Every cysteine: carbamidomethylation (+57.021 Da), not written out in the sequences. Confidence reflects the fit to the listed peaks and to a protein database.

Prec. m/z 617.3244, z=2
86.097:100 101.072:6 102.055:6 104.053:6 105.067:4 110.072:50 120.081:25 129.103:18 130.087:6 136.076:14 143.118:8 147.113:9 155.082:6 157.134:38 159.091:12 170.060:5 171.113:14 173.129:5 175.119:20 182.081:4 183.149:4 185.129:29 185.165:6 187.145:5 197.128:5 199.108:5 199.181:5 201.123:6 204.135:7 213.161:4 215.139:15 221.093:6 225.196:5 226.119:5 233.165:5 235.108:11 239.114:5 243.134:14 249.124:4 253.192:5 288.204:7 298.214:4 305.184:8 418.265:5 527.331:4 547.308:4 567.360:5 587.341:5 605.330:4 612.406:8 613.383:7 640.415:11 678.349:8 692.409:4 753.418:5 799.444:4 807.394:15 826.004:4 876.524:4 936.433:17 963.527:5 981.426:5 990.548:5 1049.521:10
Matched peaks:
  147.113 y1+
  204.135 y2+
  305.184 y3+
  418.265 y4+
  547.308 y5+
  678.349 y6+
  807.394 y7+
  936.433 y8+
  1049.521 y9+
  185.129 b2+
  298.214 b3+
  129.103 y1-H2O+
  130.087 y1-NH3+
  157.134 a2+
  187.145 int(LT-CO)
  197.128 int(LT-H2O)
  215.139 int(LT)
  243.134 int(LE)
  86.097 L/I immonium
  102.055 E immonium
  104.053 M immonium
Possible sequences: {"ALLEEMELTGK": "confident, 99%"}
Modified residues: none
Precursor mass error: +1.6 ppm
Organism: Myxococcus xanthus
Precursor neutral mass: 1232.634 Da

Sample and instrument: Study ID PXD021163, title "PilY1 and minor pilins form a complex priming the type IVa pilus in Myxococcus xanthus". This sample is of Myxococcus xanthus DK 1622 origin. The sample: strain: DK1622 derivative. Digested with trypsin. The instrument in this experiment was Q Exactive.